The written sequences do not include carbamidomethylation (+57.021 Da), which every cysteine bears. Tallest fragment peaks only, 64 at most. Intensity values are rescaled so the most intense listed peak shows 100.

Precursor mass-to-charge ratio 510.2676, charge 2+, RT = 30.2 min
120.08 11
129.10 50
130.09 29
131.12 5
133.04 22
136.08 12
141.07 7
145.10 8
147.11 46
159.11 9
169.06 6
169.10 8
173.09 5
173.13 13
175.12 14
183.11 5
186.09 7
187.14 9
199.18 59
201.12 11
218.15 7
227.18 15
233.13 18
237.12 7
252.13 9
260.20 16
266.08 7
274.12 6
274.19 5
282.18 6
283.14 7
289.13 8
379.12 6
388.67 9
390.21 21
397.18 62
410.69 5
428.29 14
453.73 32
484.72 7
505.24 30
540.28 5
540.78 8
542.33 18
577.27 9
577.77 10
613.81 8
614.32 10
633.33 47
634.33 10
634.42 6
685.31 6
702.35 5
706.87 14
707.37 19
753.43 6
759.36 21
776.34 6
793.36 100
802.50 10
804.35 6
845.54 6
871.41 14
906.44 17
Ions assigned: y1 +R = 175.12 | y3 +NT = 390.21 | y4 +D = 505.24 | y5 +K = 633.33 | y6 +C = 793.36 | y6 2+ = 397.18 | y7 +L = 906.44 | y7 2+ = 453.73 | b2 +LL = 227.18 | y6-NH3 = 776.34 | y6-NH3 2+ = 388.67 | a2 = 199.18 | int LC = 274.12 | int CK = 289.13 | imm. C(cam) = 133.04
Sequences that fit:
1. LLCKDNTR [99%]
Modified residues: only the fixed ones
Molecular formula: C41H74N14O14S
Precursor mass error: -2.3 ppm
Intensity explained: 45%
Bond coverage: 6 of 7
Peptide ends: one end was not made by the enzyme
Stretches of unproven order: N6-T7

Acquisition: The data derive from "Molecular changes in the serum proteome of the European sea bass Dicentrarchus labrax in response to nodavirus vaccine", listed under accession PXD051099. Organism of origin: Dicentrarchus labrax. Recorded for this sample: material: blood serum. The proteins had been digested by trypsin. MS used: Orbitrap Exploris 480.